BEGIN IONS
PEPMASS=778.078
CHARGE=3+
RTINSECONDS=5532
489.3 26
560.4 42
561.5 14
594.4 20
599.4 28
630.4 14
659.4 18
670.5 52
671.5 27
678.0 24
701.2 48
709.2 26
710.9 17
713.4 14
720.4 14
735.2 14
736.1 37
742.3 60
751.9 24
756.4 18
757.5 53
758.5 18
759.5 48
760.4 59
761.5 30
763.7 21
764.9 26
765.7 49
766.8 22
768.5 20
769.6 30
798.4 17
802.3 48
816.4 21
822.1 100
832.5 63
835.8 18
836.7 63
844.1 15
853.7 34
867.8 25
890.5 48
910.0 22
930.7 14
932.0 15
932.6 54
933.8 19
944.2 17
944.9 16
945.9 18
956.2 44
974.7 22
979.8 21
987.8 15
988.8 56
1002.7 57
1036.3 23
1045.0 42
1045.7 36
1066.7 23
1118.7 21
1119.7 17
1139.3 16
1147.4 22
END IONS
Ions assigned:
599.4: y5+
670.5: y6+
769.6: y7+
932.6: y8+
1118.7: y10+
701.2: b13++
867.8: b16++
932.0: b17++
988.8: b18++
1045.0: b19++
1036.3: b19-H2O++
671.5: y6+ 13C
933.8: y8+ 13C
1119.7: y10+ 13C
Candidate sequences:
#1 SDVTHKQLSAFGEYVAEILPK [high]
PTMs: none | Explained intensity: 23% | Cleavages seen: 8 of 20 | Organism: Mus musculus | Precursor neutral mass: 2331.212 Da

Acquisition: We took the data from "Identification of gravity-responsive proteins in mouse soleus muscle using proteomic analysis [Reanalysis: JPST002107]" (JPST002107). The biological source of the sample is Mus musculus. Sample details: strain: C57BL/6J; material: soleus muscle; treatment: hypergravity. Enzyme: trypsin. The peptides were measured on LTQ Orbitrap Elite. MS2 resolution: low (0.5 m/z tolerance).